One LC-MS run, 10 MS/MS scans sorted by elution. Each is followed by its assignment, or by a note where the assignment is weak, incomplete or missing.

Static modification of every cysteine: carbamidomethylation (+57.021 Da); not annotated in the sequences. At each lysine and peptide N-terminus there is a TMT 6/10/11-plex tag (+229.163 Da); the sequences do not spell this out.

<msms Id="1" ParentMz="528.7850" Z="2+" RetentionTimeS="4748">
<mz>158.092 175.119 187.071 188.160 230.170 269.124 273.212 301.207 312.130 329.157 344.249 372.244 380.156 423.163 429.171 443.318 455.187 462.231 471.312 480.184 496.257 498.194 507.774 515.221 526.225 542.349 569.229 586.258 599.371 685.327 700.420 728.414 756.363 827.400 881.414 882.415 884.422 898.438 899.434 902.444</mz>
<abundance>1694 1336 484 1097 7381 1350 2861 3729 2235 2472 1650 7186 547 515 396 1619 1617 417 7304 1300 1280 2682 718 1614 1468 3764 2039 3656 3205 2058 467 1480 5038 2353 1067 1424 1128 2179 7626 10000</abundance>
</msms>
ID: AAVAGED[Dehydrated]GR
Estimated probability: 85%
Order not shown by the fragments: D7-G8
Peak annotations: 158.092 (y1-NH3) | 175.119 (y1) | 187.071 (int. GE) | 230.170 (tag ion) | 273.212 (a1) | 301.207 (b1) | 312.130 (y3-NH3) | 329.157 (y3) | 344.249 (a2) | 372.244 (b2) | 443.318 (a3) | 471.312 (b3) | 498.194 (y5-NH3) | 515.221 (y5) | 542.349 (b4) | 569.229 (y6-NH3) | 586.258 (y6) | 599.371 (b5) | 685.327 (y7) | 700.420 (a6) | 728.414 (b6) | 756.363 (y8)

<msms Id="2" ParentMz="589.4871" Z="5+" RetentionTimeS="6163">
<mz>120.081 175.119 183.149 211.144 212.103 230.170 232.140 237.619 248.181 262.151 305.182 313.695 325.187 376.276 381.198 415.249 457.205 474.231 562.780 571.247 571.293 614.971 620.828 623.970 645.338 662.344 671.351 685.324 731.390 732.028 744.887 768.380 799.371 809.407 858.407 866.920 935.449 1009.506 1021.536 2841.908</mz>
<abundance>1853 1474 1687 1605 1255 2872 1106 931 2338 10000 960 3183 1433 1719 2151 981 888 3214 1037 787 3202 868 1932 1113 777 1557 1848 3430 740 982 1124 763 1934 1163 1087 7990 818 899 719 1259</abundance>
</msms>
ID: ANM[Oxidation]GVSREDVTFEDHPLNPNPDSR isolated at M+1
Estimated probability: 90%
Order not shown by the fragments: A1-N2, M3-H15, P16-L17, P19-N20, P21-D22
Peak annotations: 120.081 (imm F) | 175.119 (y1) | 230.170 (tag ion) | 237.619 (y4 2+) | 262.151 (y2) | 325.187 (int. PLN) | 415.249 (b2) | 457.205 (y4-NH3) | 474.231 (y4) | 571.247 (y5-NH3) | 685.324 (y6) | 799.371 (y7) | 1009.506 (y9)

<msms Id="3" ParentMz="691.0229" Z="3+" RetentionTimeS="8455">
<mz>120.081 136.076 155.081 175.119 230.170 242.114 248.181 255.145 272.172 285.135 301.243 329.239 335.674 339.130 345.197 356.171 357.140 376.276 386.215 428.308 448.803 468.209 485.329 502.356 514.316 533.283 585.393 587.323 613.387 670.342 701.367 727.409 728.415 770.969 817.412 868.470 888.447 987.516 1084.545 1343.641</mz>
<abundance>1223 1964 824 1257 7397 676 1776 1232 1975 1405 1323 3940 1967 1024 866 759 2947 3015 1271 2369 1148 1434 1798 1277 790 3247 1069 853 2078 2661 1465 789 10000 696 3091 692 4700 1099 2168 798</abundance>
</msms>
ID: VVGQDPGSDVAFHFNPR
Estimated probability: 99%
Order not shown by the fragments: P6-D9
Peak annotations: 120.081 (imm F) | 155.081 (int. PG) | 175.119 (y1) | 230.170 (tag ion) | 242.114 (int. PGS) | 255.145 (y2-NH3) | 272.172 (y2) | 285.135 (int. FH) | 301.243 (a1) | 329.239 (b1) | 335.674 (y5 2+) | 356.171 (int. AFH) | 357.140 (int. DPGS) | 386.215 (y3) | 428.308 (b2) | 485.329 (b3) | 533.283 (y4) | 585.393 (a4) | 613.387 (b4) | 670.342 (y5) | 728.415 (b5) | 817.412 (y6) | 888.447 (y7) | 987.516 (y8) | 1084.545 (b9) | 1343.641 (y12)

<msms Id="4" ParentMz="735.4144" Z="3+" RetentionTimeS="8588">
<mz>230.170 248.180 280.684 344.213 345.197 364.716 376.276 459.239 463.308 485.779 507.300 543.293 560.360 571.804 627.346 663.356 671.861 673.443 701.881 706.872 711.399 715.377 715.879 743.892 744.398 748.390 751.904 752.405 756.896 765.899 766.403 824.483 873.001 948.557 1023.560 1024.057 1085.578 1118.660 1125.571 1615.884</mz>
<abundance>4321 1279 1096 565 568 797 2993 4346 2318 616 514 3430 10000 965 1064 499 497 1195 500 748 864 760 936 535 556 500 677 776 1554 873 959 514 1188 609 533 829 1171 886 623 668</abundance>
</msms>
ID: NDLRIEDGISSTLPSK isolated at M+1
Estimated probability: 99%
Order not shown by the fragments: L3-R4, I5-E6
Peak annotations: 230.170 (tag ion) | 280.684 (y3 2+) | 344.213 (b1) | 364.716 (b4 2+) | 376.276 (y1) | 459.239 (b2) | 463.308 (y2) | 485.779 (b6 2+) | 543.293 (b7 2+) | 560.360 (y3) | 571.804 (b8 2+) | 671.861 (b10 2+) | 673.443 (y4) | 711.399 (b4-NH3) | 715.377 (b11 2+) | 715.879 (b11 2+ isotope) | 756.896 (b12-H2O 2+) | 765.899 (b12 2+) | 766.403 (b12 2+ isotope) | 824.483 (b5-NH3) | 873.001 (y14 2+) | 948.557 (y7) | 1085.578 (b7) | 1118.660 (y9) | 1125.571 (b8-NH3)

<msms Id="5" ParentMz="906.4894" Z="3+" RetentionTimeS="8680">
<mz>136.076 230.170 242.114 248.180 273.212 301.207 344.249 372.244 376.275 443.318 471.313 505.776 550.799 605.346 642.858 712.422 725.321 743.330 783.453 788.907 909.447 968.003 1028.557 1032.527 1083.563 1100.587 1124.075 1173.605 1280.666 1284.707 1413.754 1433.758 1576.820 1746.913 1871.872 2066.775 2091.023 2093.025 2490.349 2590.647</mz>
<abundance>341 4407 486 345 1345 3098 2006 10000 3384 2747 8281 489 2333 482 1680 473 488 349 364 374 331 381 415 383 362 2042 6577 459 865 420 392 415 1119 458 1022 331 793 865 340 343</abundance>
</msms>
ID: AAVPSGASTGIYEALELRD[Dehydrated]NDK
Estimated probability: 55%
Not ruled out: AAVPSGASTGIYEALE[Dehydrated]LRDNDK - 35%
Positional isomers that this scan does not fully resolve.
Peak annotations (first sequence): 136.076 (imm Y) | 230.170 (tag ion) | 242.114 (int. PSG) | 273.212 (a1) | 301.207 (b1) | 344.249 (a2) | 372.244 (b2) | 376.275 (y1) | 443.318 (a3) | 471.313 (b3) | 550.799 (y7 2+) | 605.346 (y3) | 642.858 (y9 2+) | 712.422 (b6) | 783.453 (b7) | 788.907 (y11 2+) | 968.003 (y15 2+) | 1028.557 (b10) | 1083.563 (y7-NH3) | 1100.587 (y7) | 1124.075 (y19 2+) | 1173.605 (y20 2+) | 1284.707 (y9) | 1413.754 (y10) | 1433.758 (b13) | 1576.820 (y11) | 1746.913 (b16)

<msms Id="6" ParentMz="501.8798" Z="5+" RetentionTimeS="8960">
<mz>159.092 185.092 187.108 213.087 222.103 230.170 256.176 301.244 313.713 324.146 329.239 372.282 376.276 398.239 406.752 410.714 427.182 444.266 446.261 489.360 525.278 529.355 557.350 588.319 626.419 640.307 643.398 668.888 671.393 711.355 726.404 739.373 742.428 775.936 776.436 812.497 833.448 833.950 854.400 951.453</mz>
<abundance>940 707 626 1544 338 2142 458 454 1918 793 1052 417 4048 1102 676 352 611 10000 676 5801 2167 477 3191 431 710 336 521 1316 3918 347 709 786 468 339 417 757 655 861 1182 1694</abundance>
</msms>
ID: VDINAPDVDVRGPDWHLK isolated at M+1
Estimated probability: 99%
Order not shown by the fragments: V10-D14
Peak annotations: 159.092 (imm W) | 185.092 (int. PD-CO) | 213.087 (int. PD) | 230.170 (tag ion) | 256.176 (int. VR) | 301.244 (a1) | 313.713 (y3 2+) | 324.146 (int. WH) | 329.239 (b1) | 376.276 (y1) | 398.239 (y4-NH3 2+) | 406.752 (y4 2+) | 427.182 (int. PDVD) | 444.266 (b2) | 446.261 (y9 3+) | 489.360 (y2) | 529.355 (a3) | 557.350 (b3) | 588.319 (y13 3+) | 626.419 (y3) | 643.398 (a4) | 668.888 (y9 2+) | 671.393 (b4) | 726.404 (y10 2+) | 742.428 (b5) | 775.936 (y11 2+) | 776.436 (y11 2+ isotope) | 812.497 (y4) | 833.448 (y12 2+) | 833.950 (y12 2+ isotope)

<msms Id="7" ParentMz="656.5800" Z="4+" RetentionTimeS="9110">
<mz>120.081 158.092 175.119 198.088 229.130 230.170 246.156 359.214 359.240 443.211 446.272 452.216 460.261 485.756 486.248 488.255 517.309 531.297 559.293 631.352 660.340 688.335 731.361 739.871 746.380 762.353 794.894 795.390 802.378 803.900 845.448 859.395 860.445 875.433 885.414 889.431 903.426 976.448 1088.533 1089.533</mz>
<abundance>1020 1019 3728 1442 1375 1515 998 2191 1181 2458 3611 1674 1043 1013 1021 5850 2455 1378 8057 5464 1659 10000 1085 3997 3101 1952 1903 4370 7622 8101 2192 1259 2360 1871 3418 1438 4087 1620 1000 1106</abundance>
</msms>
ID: EEAENTLQSFRQDVDNASLAR isolated at M+1
Estimated probability: 99%
Order not shown by the fragments: S9-R11, Q12-D13
Peak annotations: 120.081 (imm F) | 158.092 (y1-NH3) | 175.119 (y1) | 229.130 (y2-NH3) | 230.170 (tag ion) | 246.156 (y2) | 359.214 (b1) | 359.240 (y3) | 446.272 (y4) | 460.261 (a2) | 488.255 (b2) | 517.309 (y5) | 531.297 (a3) | 559.293 (b3) | 631.352 (y6) | 660.340 (a4) | 688.335 (b4) | 731.361 (y13-NH3 2+) | 739.871 (y13 2+) | 746.380 (y7) | 794.894 (y14-H2O 2+) | 795.390 (y14-NH3 2+) | 802.378 (b5) | 803.900 (y14 2+) | 845.448 (y8) | 860.445 (y15 2+) | 875.433 (a6) | 885.414 (b6-H2O) | 889.431 (b13 2+) | 903.426 (b6) | 1088.533 (y10) | 1089.533 (y10 isotope)

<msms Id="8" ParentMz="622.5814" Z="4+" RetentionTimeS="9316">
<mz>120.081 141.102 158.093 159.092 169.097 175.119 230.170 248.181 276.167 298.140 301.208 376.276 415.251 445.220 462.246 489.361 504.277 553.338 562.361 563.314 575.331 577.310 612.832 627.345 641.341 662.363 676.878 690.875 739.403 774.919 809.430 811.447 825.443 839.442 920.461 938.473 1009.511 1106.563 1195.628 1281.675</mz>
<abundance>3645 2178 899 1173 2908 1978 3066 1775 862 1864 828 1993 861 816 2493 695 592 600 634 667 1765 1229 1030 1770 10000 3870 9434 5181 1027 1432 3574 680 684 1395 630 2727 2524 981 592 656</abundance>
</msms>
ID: AGGPGLERGEAGVPAEFSIWTR isolated at M+1
Estimated probability: 99%
Order not shown by the fragments: P4-E7, R8-E10
Peak annotations: 120.081 (imm F) | 141.102 (int. PA-CO) | 158.093 (y1-NH3) | 159.092 (imm W) | 169.097 (int. PA) | 175.119 (y1) | 230.170 (tag ion) | 276.167 (y2) | 298.140 (int. PAE) | 301.208 (b1) | 415.251 (b3) | 445.220 (y3-NH3) | 462.246 (y3) | 504.277 (b9-NH3 2+) | 575.331 (y4) | 577.310 (b10 2+) | 612.832 (b11 2+) | 641.341 (b12 2+) | 662.363 (y5) | 690.875 (b13 2+) | 739.403 (b14 2+) | 774.919 (b15 2+) | 809.430 (y6) | 811.447 (b7) | 839.442 (b16 2+) | 920.461 (y7-H2O) | 938.473 (y7) | 1009.511 (y8) | 1106.563 (y9) | 1281.675 (b12)

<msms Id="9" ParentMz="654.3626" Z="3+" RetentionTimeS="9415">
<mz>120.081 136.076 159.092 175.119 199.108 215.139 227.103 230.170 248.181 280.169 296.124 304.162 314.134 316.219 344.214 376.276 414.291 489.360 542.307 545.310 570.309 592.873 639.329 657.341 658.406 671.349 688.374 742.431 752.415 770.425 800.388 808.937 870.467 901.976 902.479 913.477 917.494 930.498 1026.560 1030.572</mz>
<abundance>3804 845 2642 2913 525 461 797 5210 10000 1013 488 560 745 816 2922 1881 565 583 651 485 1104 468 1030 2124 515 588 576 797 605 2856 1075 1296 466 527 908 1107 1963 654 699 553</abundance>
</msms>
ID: NPESLFLLEEVRER isolated at M+1
Estimated probability: 99%
Order not shown by the fragments: P2-E3, L8-E9, V11-R12
Peak annotations: 120.081 (imm F) | 175.119 (y1) | 199.108 (int. PE-CO) | 227.103 (int. PE) | 230.170 (tag ion) | 280.169 (y4 2+) | 296.124 (int. PES-H2O) | 304.162 (y2) | 314.134 (int. PES) | 316.219 (a1) | 344.214 (b1) | 570.309 (b3) | 639.329 (b4-H2O) | 657.341 (b4) | 671.349 (y5-NH3) | 688.374 (y5) | 742.431 (a5) | 752.415 (b5-H2O) | 770.425 (b5) | 800.388 (y6-NH3) | 808.937 (y13 2+) | 913.477 (y7-NH3) | 917.494 (b6) | 930.498 (y7) | 1026.560 (y8-NH3) | 1030.572 (b7)

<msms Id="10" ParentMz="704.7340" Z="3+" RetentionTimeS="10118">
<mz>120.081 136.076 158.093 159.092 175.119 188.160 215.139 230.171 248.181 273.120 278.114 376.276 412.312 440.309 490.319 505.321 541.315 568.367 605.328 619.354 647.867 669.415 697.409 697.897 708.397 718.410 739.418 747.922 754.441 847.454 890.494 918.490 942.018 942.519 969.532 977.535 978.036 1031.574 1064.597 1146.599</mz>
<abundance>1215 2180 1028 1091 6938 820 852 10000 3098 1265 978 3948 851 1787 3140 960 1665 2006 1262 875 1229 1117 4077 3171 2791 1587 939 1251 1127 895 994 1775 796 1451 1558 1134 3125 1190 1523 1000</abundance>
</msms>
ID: PIQEIRDLAEITTLDR
Estimated probability: 99%
Order not shown by the fragments: P1-I2, I5-R6, T12-D15
Peak annotations: 158.093 (y1-NH3) | 175.119 (y1) | 215.139 (int. IT) | 230.171 (tag ion) | 273.120 (y2-NH3) | 412.312 (a2) | 440.309 (b2) | 541.315 (b7 2+) | 568.367 (b3) | 605.328 (y5) | 669.415 (a4) | 697.409 (b4) | 697.897 (b10 2+) | 708.397 (y12 2+) | 718.410 (y6) | 754.441 (b11 2+) | 847.454 (y7) | 918.490 (y8) | 1031.574 (y9) | 1064.597 (b7-NH3) | 1146.599 (y10)

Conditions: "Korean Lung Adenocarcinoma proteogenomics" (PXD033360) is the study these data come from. Sample organism: Homo sapiens. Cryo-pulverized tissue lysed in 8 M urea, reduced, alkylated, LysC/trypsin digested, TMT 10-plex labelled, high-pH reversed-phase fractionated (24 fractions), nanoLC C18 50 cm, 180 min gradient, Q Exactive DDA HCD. Proteolysis: trypsin. Setup: Q Exactive, HCD.